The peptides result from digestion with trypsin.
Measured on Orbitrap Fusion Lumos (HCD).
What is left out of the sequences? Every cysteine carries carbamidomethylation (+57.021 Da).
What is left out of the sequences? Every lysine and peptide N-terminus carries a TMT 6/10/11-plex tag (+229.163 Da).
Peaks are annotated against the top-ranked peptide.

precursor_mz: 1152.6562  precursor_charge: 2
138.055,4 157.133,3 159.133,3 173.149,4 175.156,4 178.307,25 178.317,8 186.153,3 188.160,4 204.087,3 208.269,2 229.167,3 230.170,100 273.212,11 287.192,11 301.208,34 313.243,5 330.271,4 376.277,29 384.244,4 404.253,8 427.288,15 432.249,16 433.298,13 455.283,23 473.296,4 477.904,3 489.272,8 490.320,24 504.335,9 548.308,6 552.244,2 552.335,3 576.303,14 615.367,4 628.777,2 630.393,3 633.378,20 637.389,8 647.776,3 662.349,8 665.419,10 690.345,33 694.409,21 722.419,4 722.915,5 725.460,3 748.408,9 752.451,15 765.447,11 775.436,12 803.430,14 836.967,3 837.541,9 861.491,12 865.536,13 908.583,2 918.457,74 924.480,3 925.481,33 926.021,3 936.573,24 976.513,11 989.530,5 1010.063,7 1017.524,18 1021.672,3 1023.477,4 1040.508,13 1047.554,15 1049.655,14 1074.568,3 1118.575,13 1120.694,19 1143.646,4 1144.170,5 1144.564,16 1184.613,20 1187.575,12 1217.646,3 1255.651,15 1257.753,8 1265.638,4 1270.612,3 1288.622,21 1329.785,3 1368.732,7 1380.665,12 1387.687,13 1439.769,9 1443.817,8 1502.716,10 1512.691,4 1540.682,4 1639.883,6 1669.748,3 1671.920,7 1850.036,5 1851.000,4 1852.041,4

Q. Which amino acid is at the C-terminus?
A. It is lysine (K).

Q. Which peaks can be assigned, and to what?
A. 230.170 cleaved tag, 287.192 b1, 376.277 y1, 384.244 b2, 427.288 a3, 433.298 y2, 455.283 b3, 504.335 y3, 552.335 b4, 615.367 y4-H2O, 633.378 y4, 665.419 b5, 722.419 b13^2, 722.915 b13^2 M+1, 748.408 y5, 752.451 b6, 837.541 a7, 861.491 y6, 865.536 b7, 908.583 a8, 936.573 b8, 976.513 y7, 1047.554 y8, 1049.655 b9, 1120.694 b10, 1143.646 prec-H2O^2, 1184.613 y9, 1255.651 y10, 1257.753 b11, 1368.732 y11, 1439.769 y12, 1443.817 b13, 1639.883 y14, 1671.920 b15, 1850.036 y16

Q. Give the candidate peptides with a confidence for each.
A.
1) GPAPLSLALAHADIDEAGK	99%
Further peaks fit a co-eluting peptide: AMGSNIDVTFDCAGFNK/2 at m/z 1153.07, with 432.249 b2, 489.272 b3, 490.320 y2, 576.303 b4, 637.389 y3, 690.345 b5, 694.409 y4, 765.447 y5, 803.430 b6, 918.457 b7, 925.481 y6, 1017.524 b8, 1040.508 y7, 1118.575 b9, 1187.575 y8, 1265.638 b10, 1288.622 y9, 1380.665 b11, 1387.687 y10, 1502.716 y11